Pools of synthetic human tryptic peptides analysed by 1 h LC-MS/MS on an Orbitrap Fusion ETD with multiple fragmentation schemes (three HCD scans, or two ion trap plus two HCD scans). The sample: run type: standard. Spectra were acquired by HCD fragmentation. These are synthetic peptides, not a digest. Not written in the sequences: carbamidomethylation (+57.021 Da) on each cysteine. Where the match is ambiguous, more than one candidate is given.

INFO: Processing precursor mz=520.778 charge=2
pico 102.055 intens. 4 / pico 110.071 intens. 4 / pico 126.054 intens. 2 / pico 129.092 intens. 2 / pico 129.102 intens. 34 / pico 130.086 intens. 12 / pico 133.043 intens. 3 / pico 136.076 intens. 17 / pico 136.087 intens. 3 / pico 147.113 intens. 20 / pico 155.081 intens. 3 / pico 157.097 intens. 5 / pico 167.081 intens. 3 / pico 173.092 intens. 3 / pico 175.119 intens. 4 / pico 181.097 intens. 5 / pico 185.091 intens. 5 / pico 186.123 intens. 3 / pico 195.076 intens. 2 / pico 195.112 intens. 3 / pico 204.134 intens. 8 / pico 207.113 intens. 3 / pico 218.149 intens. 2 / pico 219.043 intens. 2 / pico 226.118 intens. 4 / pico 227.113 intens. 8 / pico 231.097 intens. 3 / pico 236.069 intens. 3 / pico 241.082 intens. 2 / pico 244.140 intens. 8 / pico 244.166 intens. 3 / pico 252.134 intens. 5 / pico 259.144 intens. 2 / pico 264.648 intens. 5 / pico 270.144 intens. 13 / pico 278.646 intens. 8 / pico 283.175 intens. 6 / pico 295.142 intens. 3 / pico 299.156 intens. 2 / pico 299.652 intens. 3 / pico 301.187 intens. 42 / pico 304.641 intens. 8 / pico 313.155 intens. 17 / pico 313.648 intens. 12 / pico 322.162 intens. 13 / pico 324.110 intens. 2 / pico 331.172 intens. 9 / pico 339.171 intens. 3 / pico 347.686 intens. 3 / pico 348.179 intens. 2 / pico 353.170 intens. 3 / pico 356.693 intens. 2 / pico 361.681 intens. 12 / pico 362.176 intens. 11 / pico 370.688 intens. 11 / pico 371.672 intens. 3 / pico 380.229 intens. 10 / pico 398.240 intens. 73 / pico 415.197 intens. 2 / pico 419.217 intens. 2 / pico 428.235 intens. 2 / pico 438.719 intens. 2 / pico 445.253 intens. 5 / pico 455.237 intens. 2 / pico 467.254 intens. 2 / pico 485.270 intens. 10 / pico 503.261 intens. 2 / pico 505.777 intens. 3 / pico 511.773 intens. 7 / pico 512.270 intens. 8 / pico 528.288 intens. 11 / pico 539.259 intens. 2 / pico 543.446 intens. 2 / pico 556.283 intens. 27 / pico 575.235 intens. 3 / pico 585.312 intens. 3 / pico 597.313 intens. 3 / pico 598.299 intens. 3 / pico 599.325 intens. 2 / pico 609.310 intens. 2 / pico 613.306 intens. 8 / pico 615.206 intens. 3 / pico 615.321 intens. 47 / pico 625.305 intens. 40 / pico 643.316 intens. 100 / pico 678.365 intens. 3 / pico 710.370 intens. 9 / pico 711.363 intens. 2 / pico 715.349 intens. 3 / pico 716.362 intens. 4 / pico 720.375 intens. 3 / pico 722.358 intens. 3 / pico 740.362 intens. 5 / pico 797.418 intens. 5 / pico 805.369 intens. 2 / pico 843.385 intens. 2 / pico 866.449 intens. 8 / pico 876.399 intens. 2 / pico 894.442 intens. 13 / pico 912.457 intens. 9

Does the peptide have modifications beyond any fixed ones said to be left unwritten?
Modifications to report: none.

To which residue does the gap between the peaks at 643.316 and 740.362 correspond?
The peaks are 97.046 apart, matching proline (P) with residue mass 97.053.

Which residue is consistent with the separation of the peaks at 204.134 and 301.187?
The interval measures 97.053 and matches proline (P), residue mass 97.053.

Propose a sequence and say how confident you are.
SRSPQSPPGK
Confidence: 99%

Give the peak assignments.
147.11 [y(1)], 204.13 [y(2)], 301.19 [y(3)], 398.24 [y(4)], 485.27 [y(5)], 797.42 [y(8)], 244.14 [b(2)], 331.17 [b(3)], 556.28 [b(5)], 278.65 [b(5)++], 643.32 [b(6)], 322.16 [b(6)++], 740.36 [b(7)], 370.69 [b(7)++], 419.22 [b(8)++], 894.44 [b(9)], 129.10 [y(1)-H2O], 130.09 [y(1)-NH3], 186.12 [y(2)-H2O], 283.18 [y(3)-H2O], 380.23 [y(4)-H2O], 227.11 [b(2)-NH3], 539.26 [b(5)-NH3], 625.31 [b(6)-H2O], 313.16 [b(6)-H2O++], 313.65 [b(6)-NH3++], 722.36 [b(7)-H2O], 361.68 [b(7)-H2O++], 362.18 [b(7)-NH3++], 438.72 [b(9)-H2O++], 528.29 [a(5)], 615.32 [a(6)], 866.45 [a(9)], 511.77 [prec-H2O++], 512.27 [prec-NH3++], 155.08 [PG internal], 157.10 [SP-CO internal], 167.08 [SP-H2O internal], 185.09 [SP internal], 195.11 [PP internal], 226.12 [PQ internal], 252.13 [PPG internal]

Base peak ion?
The m/z 643.316 peak is b(6), meaning the first 6 residues (SRSPQS), charge 1+.

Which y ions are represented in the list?
y1, y2, y3, y4, y5 and y8.

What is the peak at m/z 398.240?
At m/z 398.240: y(4), corresponding to the last 4 residues (PPGK), charge 1+.